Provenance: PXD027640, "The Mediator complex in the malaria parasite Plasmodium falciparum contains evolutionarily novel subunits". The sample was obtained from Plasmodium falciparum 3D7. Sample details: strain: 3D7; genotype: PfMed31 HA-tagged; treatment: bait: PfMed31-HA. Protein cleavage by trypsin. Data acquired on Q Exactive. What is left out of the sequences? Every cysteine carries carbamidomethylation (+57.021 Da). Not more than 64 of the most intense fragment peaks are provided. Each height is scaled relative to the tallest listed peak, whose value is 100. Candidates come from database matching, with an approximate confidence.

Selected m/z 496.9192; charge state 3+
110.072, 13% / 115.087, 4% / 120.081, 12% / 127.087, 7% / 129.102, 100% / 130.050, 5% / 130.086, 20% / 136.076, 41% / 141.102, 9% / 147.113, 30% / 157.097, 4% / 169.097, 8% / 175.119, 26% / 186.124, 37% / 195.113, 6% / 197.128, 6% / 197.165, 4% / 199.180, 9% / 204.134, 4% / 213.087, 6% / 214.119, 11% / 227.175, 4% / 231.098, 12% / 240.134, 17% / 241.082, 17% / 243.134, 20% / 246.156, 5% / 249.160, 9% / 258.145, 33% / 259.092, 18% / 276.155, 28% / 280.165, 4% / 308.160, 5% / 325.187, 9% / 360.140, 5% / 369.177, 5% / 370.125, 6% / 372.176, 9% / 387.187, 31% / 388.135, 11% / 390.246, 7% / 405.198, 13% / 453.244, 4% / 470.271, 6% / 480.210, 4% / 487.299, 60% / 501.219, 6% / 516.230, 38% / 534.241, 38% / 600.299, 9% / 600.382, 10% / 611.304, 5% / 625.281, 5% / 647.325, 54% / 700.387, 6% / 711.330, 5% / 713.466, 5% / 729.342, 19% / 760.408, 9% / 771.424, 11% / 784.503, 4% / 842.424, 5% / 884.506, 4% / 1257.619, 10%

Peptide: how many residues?
Number of residues: 12.

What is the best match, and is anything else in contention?
1. NVKEEEILEEEK: 0.99

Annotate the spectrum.
y1 (147.113), y2 (276.155), y3 (405.198), y4 (534.241), y5 (647.325), y6 (760.408), b2 (214.119), b5 (600.299), b6 (729.342), b7 (842.424), y1-H2O (129.102), y1-NH3 (130.086), y2-H2O (258.145), y3-H2O (387.187), y4-H2O (516.230), y10-H2O (1257.619), b3-NH3 (325.187), b4-H2O (453.244), b6-H2O (711.330), a2 (186.124), internal-IL-CO (199.180), internal-IL (227.175), internal-EE-CO (231.098), internal-EE-H2O (241.082), internal-EI (243.134), internal-EE (259.092), internal-EEE-H2O (370.125), internal-EEI (372.176), internal-EEE (388.135), internal-EEEI (501.219)

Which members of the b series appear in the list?
b2, b5, b6 and b7.

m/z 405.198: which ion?
The identity of the m/z 405.198 peak is y3: the last 3 residues (EEK), charge 1+.